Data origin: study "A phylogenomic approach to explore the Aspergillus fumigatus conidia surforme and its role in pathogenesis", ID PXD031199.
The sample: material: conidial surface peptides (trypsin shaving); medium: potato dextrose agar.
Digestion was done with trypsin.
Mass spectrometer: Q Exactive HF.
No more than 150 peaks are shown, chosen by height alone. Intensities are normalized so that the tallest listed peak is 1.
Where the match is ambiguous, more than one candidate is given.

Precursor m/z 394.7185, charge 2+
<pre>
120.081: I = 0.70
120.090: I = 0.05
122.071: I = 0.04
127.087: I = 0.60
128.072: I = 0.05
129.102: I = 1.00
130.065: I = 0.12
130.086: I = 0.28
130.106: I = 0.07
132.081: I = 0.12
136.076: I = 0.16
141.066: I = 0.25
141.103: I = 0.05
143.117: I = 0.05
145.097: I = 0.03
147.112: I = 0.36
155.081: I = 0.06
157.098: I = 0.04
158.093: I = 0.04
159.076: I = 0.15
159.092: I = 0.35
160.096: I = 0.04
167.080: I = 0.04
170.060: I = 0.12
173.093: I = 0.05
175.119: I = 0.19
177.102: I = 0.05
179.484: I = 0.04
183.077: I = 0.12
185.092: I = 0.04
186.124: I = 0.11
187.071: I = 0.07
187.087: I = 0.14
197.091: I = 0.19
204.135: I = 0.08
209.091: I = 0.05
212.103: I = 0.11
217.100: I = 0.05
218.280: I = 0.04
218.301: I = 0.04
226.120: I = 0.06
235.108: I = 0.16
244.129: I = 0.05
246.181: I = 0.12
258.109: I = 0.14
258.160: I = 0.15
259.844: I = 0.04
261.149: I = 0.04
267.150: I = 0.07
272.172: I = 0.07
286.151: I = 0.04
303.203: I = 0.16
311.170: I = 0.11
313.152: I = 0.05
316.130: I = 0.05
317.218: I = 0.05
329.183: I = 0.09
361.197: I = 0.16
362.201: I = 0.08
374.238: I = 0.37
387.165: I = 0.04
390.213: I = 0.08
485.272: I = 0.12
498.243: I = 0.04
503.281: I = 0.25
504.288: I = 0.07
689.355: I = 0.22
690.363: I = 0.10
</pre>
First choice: VWEAGVK, confident
Molecular formula: C37H57N9O10; Precursor mass error: -0.5 ppm; Share of listed intensity explained: 43%; Bonds covered: 6 of 6; Order taken from the database: none
Peak assignments: 129.102 is y1-H2O, 130.086 is y1-NH3, 130.106 is y1-H2O 13C, 147.112 is y1, 159.092 is immonium W, 160.096 is immonium W 13C, 246.181 is y2, 258.109 is internal EAG, 258.160 is a2, 286.151 is b2, 303.203 is y3, 374.238 is y4, 387.165 is internal WEA, 485.272 is y5-H2O, 503.281 is y5, 504.288 is y5 13C, 689.355 is y6, 690.363 is y6 13C